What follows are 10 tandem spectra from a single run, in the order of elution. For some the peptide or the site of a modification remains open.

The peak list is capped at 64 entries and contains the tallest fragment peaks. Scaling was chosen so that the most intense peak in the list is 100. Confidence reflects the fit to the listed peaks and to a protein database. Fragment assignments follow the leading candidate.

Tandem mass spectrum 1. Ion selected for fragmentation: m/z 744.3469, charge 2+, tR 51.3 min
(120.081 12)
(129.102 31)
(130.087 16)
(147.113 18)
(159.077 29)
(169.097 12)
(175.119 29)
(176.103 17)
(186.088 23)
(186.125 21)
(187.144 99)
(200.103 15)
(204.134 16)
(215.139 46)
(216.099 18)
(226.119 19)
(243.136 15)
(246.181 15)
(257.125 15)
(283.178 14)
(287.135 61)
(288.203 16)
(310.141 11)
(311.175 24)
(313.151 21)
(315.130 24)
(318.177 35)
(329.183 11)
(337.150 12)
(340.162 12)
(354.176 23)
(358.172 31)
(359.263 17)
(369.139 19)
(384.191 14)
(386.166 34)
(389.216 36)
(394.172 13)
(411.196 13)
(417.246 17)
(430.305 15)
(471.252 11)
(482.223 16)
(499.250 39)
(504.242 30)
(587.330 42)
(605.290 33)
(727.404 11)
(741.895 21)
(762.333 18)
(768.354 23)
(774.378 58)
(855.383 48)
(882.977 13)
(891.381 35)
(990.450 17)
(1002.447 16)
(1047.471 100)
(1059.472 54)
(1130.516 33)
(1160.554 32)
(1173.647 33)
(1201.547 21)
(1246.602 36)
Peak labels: -
Suggested sequence: not identified

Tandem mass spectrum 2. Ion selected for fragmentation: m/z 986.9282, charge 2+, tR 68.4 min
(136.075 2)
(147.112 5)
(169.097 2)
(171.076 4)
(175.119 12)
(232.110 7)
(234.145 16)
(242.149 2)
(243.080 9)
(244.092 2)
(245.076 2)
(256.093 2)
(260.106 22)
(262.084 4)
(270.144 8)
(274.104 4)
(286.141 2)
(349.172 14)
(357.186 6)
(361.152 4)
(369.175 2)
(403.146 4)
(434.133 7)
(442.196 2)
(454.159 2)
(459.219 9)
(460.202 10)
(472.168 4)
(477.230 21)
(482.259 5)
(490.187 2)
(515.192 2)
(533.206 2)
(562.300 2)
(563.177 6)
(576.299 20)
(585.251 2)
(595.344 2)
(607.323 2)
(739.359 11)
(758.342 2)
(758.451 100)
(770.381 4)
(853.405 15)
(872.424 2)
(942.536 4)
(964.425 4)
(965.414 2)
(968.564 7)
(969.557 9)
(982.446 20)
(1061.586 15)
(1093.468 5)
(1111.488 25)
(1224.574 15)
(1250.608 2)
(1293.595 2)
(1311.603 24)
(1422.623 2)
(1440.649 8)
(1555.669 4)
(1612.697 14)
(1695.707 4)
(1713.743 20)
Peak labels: 1111.488 [y9], 1311.603 [y11], 260.106 [b2], 477.230 [y4], 576.299 [y5], 1713.743 [y15], 982.446 [y8], 234.145 [y2], 853.405 [y7], 1224.574 [y10], 1612.697 [y14], 349.172 [y3], 739.359 [y6], 460.202 [y4-NH3], 459.219 [y4-H2O], 1440.649 [y12], 232.110 [a2], 434.133 [int(C[Carbamidomethyl]TGN[Deamidated])], 147.112 [y1], 1093.468 [y9-H2O], 361.152 [b3], 1555.669 [y13], 262.084 [int(C[Carbamidomethyl]T)], 274.104 [int(TGN[Deamidated])], 403.146 [int(TGN[Deamidated]E)], 245.076 [int(N[Deamidated]E)], 256.093 [int(TGN[Deamidated]-H2O)], 244.092 [int(EN)], 515.192 [b5-H2O], 533.206 [b5], 1293.595 [y11-H2O], 136.075 [immonium Y], 965.414 [y8-NH3]
Suggested sequence: VC[Carbamidomethyl]TGN[Deamidated]ESLEENYVQDSK, secure
Elemental formula: C80H125N21O35S
Matched intensity: 59%

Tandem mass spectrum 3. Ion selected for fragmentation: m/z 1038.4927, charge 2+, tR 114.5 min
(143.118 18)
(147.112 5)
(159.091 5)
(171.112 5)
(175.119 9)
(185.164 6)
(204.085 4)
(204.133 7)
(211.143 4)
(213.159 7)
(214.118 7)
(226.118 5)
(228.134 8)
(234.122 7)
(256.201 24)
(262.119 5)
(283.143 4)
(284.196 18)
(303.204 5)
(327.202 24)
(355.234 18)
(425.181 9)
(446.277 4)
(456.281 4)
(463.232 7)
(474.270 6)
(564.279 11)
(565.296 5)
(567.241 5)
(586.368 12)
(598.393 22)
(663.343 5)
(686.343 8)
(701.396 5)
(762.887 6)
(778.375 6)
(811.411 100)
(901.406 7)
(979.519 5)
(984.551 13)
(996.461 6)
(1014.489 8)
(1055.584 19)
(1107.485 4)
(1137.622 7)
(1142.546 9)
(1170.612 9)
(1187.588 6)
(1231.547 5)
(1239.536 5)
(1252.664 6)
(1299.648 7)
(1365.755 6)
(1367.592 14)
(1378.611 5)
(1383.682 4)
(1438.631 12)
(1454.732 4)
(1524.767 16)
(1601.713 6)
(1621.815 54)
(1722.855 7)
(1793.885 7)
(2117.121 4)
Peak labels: 327.202 [b3], 564.279 [y5], 204.133 [y2], 213.159 [b2], 463.232 [y4], 185.164 [a2], 996.461 [y9], 474.270 [b4], 778.375 [y7], 663.343 [y6], 147.112 [y1], 303.204 [y3], 446.277 [a4], 1107.485 [y10-NH3]
Suggested sequence: VINFYAGANQSMN[Deamidated]VTC[Carbamidomethyl]VGK at M+2, probable
Elemental formula: C89H140N24O29S2
Matched intensity: 16%

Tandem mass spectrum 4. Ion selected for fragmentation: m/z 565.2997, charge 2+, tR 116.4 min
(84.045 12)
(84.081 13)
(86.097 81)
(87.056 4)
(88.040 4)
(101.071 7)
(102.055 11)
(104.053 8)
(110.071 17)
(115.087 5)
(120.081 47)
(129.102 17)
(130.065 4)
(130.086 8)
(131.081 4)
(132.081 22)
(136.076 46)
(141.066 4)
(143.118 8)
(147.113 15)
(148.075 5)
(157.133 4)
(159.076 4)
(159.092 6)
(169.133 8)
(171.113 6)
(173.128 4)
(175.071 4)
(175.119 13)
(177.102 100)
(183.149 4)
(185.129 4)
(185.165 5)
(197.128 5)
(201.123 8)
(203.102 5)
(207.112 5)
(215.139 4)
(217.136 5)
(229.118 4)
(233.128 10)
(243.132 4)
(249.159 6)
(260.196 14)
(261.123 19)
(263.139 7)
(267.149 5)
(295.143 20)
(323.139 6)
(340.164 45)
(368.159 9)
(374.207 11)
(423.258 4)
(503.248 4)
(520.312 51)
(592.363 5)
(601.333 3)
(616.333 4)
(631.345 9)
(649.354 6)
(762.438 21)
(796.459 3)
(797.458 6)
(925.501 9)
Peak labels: 177.102 [a1], 86.097 [immonium L/I], 520.312 [y4], 120.081 [immonium F], 136.076 [immonium Y], 340.164 [a2], 762.438 [y6], 261.123 [int(PY)], 129.102 [y1-H2O], 147.113 [y1], 260.196 [y2], 84.081 [immonium K-NH3], 84.045 [immonium E-H2O], 102.055 [immonium E], 374.207 [int(PYL)], 233.128 [int(PY-CO)], 368.159 [b2], 631.345 [y5-H2O], 925.501 [y7], 130.086 [y1-NH3], 649.354 [y5], 215.139 [int(LE-CO)], 243.132 [int(LE)], 423.258 [y3], 503.248 [int(YLEP)]
Suggested sequence: [Carbamidomethyl]-FYLEPYLK, probable
Elemental formula: C57H80N10O14
Matched intensity: 70%

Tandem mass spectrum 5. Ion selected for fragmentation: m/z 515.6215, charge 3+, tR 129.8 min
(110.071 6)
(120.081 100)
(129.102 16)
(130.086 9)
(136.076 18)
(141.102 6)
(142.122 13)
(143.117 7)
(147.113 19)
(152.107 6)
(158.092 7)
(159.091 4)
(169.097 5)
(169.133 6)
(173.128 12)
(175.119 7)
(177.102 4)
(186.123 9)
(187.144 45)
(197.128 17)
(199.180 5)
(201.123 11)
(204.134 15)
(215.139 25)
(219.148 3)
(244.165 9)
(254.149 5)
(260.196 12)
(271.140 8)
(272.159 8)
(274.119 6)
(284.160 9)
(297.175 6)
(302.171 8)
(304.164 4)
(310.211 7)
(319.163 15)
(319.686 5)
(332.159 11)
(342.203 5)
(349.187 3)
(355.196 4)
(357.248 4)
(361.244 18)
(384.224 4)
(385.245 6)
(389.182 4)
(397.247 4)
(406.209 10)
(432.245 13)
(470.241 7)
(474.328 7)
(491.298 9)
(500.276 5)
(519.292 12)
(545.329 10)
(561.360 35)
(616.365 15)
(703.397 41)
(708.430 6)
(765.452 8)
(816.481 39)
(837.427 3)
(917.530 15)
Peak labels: 120.081 [immonium F], 561.360 [y5], 147.113 [y1], 361.244 [y3], 136.076 [immonium Y], 129.102 [y1-H2O], 260.196 [y2], 519.292 [b4], 332.159 [b2-NH3], 406.209 [b3], 130.086 [y1-NH3], 284.160 [int(SIT-H2O)], 491.298 [a4], 765.452 [y7], 302.171 [int(SIT)], 474.328 [y4], 708.430 [y6], 389.182 [b3-NH3], 837.427 [b7], 349.187 [b2]
Suggested sequence: [Carbamidomethyl]-YKGIFNGFSITLK, uncertain or YK[Carbamidomethyl]GIFNGFSITLK, outside chance

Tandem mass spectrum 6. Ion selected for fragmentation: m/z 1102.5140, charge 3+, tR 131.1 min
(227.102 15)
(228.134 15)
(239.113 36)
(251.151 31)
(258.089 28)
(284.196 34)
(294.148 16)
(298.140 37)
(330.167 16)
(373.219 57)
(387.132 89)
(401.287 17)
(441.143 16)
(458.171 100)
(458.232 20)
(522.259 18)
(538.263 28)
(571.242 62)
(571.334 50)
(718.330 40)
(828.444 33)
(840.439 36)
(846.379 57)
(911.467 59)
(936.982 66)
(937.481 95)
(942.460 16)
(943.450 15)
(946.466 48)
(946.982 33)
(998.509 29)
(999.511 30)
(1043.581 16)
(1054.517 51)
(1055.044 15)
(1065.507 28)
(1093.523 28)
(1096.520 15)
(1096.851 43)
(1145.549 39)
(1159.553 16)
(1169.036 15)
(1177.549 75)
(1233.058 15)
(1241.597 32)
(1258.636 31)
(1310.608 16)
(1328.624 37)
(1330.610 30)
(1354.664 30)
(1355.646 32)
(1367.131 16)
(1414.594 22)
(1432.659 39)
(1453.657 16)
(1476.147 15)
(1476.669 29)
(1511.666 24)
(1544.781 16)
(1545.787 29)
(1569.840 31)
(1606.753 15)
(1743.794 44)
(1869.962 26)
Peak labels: 937.481 [y18-H2O^2], 946.466 [y18^2], 1096.851 [prec-NH3^3], 1432.659 [y26^2], 284.196 [b3], 1545.787 [y15 13C], 1511.666 [b14], 1414.594 [b13], 401.287 [y3], 1367.131 [y25^2], 1043.581 [y9], 1544.781 [y15], 1096.520 [prec-H2O^3], 1476.147 [y27^2]
Suggested sequence: AVLASMDNENMHTPDIGGQGTTSQAIQDIIR and a sodium ion in place of a proton (+21.982 Da), position not fixed by the fragments, uncertain

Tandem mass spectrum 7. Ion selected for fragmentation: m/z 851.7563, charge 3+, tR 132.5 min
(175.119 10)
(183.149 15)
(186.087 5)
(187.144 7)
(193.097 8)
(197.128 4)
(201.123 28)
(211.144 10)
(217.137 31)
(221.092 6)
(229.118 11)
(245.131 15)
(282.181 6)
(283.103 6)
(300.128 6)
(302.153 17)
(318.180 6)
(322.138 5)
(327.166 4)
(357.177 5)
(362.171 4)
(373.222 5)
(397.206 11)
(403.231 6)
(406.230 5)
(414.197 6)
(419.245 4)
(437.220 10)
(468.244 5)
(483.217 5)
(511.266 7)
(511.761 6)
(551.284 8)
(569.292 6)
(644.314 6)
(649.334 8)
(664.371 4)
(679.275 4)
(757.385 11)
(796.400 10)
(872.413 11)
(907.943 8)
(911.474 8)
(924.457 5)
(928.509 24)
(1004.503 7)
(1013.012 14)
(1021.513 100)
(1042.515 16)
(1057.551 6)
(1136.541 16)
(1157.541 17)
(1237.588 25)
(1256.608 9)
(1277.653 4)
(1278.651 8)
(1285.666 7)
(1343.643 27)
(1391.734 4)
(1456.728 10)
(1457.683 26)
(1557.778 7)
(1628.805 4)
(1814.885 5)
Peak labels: 201.123 [a2], 1343.643 [y13], 1157.541 [y11], 302.153 [y6-NH3^2], 1042.515 [y10], 1013.012 [y20^2], 397.206 [int(PIAN[Deamidated])], 872.413 [y8], 757.385 [y7], 229.118 [b2], 1456.728 [y14], 1256.608 [y12], 907.943 [y18^2], 1557.778 [y15], 1004.503 [y20-NH3^2], 300.128 [int(QGN)], 282.181 [int(PIA)], 569.292 [int(PIAN[Deamidated]AT)], 414.197 [b4], 406.230 [y4], 1814.885 [y18], 357.177 [b3], 468.244 [int(PIAN[Deamidated]A)], 1628.805 [y16]
Suggested sequence: DLQGNPIAN[Deamidated]ATISVDGIDHDVTSAK at M+1, probable
Elemental formula: C107H174N30O42
Matched intensity: 36%

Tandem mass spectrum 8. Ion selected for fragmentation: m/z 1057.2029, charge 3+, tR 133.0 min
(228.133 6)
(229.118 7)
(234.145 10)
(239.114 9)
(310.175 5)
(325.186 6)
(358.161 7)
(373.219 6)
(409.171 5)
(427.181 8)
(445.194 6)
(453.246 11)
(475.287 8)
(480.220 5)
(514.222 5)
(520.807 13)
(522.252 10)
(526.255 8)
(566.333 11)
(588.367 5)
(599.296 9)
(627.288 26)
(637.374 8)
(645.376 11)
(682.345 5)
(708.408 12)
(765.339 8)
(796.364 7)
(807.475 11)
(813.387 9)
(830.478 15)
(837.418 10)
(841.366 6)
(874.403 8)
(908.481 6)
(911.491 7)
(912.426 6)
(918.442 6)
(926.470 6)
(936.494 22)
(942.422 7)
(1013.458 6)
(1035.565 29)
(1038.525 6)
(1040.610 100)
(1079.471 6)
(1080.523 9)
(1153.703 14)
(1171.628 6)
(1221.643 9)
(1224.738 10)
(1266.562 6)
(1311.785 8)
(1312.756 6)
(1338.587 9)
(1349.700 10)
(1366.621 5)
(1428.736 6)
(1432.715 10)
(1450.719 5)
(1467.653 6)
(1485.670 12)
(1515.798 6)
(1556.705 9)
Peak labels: 1040.610 [y10], 830.478 [y8], 1153.703 [y11], 520.807 [y10^2], 1485.670 [b12], 566.333 [int(PINQI)], 453.246 [int(PINQ)], 1224.738 [y12], 234.145 [y2], 1556.705 [b13], 1338.587 [b11], 475.287 [y5], 526.255 [b5-H2O], 427.181 [b4-H2O], 229.118 [b2], 358.161 [b3], 445.194 [b4], 325.186 [int(PIN)], 228.133 [int(IN)], 841.366 [int(PEH[Carbamidomethyl]C[Carbamidomethyl]IF)], 1467.653 [b12-H2O], 588.367 [y6]
Suggested sequence: EVESVTPEH[Carbamidomethyl]C[Carbamidomethyl]IFASNTSALPINQIAAVSK, favoured or EVESVTPE[Carbamidomethyl]HC[Carbamidomethyl]IFASNTSALPINQIAAVSK, outside chance

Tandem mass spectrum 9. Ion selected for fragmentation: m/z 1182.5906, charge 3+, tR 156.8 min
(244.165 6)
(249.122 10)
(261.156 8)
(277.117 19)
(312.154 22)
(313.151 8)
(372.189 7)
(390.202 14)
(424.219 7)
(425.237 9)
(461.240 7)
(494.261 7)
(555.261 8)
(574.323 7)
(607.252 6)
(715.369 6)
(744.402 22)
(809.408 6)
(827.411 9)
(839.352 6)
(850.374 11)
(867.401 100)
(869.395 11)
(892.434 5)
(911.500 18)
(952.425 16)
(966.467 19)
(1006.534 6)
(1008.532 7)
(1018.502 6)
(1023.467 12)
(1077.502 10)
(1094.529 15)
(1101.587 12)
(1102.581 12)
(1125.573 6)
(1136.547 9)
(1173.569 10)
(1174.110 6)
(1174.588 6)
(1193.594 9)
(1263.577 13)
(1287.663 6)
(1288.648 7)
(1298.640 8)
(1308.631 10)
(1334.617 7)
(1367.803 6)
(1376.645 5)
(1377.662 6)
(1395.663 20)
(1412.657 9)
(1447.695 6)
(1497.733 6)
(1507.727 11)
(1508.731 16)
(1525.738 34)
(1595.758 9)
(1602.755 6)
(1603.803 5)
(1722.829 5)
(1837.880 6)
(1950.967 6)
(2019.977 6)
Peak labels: 867.401 [y7], 1525.738 [b13], 1395.663 [y12], 277.117 [b2], 966.467 [y8], 1508.731 [y13], 1094.529 [y9], 390.202 [b3], 850.374 [y7-NH3], 1507.727 [b13-H2O], 1308.631 [y11], 1077.502 [y9-NH3], 249.122 [a2], 1193.594 [y10], 1412.657 [b12], 1595.758 [y14], 555.261 [y4], 261.156 [y2], 313.151 [int(PTN)], 424.219 [y3], 574.323 [b5], 372.189 [b3-H2O], 1018.502 [b18^2], 1377.662 [y12-H2O], 607.252 [int(PTNMY)]
Suggested sequence: EFILAPNDHFNNLPVNISLSDVQVPTNMYNK at M+2, favoured or EFILAPNDHFNNLPVN[Deamidated]ISLSDVQVPTNMYNK at M+1, outside chance

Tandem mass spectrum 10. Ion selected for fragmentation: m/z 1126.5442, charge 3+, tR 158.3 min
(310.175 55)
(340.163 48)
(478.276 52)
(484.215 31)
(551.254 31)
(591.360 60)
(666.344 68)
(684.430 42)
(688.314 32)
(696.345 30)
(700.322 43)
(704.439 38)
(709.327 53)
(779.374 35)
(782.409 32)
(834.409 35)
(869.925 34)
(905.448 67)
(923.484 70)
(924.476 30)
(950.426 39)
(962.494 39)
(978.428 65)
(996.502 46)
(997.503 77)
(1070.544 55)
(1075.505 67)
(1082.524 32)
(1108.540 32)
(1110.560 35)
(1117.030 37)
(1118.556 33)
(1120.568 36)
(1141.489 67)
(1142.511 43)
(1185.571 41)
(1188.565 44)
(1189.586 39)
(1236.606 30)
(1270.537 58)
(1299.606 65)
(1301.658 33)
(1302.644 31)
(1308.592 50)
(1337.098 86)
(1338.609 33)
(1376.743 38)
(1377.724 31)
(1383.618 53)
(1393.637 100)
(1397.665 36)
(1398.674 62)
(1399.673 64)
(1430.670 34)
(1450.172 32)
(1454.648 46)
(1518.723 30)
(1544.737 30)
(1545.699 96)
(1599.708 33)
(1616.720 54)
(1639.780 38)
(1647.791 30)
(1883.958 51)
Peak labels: 1545.699 [y13], 923.484 [y8], 666.344 [y5], 1299.606 [y11], 310.175 [y2], 1070.544 [y9], 1616.720 [y14], 1185.571 [y10], 962.494 [y17-H2O^2], 1430.670 [y12], 1599.708 [y14-NH3]
Suggested sequence: AAGC[Carbamidomethyl]DFNNVVK[Carboxymethyl]TTVLLADMNDFGTVNEIYK, outside chance

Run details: Organism(s): Mus musculus. The sample: genotype: wild type. The protease here was trypsin. For these measurements the instrument was Q Exactive Plus and fragmentation was done by HCD.